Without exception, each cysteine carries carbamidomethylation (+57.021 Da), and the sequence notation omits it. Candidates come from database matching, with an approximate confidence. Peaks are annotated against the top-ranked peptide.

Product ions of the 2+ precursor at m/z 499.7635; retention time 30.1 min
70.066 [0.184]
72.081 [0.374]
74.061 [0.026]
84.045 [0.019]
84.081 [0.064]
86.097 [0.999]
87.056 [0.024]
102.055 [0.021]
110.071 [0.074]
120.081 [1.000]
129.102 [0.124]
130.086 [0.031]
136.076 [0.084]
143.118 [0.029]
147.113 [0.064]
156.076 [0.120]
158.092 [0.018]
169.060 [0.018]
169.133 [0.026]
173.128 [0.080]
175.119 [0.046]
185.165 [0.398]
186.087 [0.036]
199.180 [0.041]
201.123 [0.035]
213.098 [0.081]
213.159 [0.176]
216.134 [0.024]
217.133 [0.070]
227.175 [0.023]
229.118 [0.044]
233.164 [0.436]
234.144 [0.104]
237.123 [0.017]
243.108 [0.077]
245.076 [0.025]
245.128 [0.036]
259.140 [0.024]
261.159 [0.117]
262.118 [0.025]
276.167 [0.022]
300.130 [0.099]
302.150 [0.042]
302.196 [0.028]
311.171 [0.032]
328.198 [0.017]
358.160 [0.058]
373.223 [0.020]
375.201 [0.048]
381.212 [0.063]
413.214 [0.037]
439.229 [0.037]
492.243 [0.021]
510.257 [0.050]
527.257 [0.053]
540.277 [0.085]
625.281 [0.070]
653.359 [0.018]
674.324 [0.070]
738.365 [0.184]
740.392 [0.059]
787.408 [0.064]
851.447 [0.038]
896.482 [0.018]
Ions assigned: 147.113: y1+ +K, 234.144: y2+ +S, 381.212: y3+ +F, 510.257: y4+ +E, 625.281: y5+ +D, 738.365: y6+ +L, 851.447: y7+ +L, 261.159: b2+ +FL, 129.102: y1-H2O+, 130.086: y1-NH3+, 216.134: y2-H2O+, 492.243: y4-H2O+, 233.164: a2+, 199.180: int LL-CO, 201.123: int LD-CO, 227.175: int LL, 229.118: int LD, 245.076: int DE, 358.160: int LDE, 84.045: immonium E-H2O, 84.081: immonium K-NH3, 86.097: immonium L/I, 102.055: immonium E, 120.081: immonium F
What it could be: {"FLLDEFSK": "99%"}
Elemental formula: C48H71N9O14; Monoisotopic mass: 997.5120 Da; Precursor error: +0.4 ppm; Intensity explained: 57%; Bond coverage: 7 of 7; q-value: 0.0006; Source protein: UDP-N-acetylmuramate--L-alanine ligase (murC, A3DIP6); Residues whose order the peaks leave open: none

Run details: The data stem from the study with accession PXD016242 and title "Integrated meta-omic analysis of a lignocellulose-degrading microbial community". Experimental condition: organism: SEM1b microbial consortium (Ruminiclostridium thermocellum, Coprothermobacter proteolyticus, Methanothermobacter thermautotrophicus and others); material: cells from culture; medium: spruce cellulose medium; time: 18 h. Digestion protease: trypsin. Mass spectrometer Q Exactive, fragmentation HCD.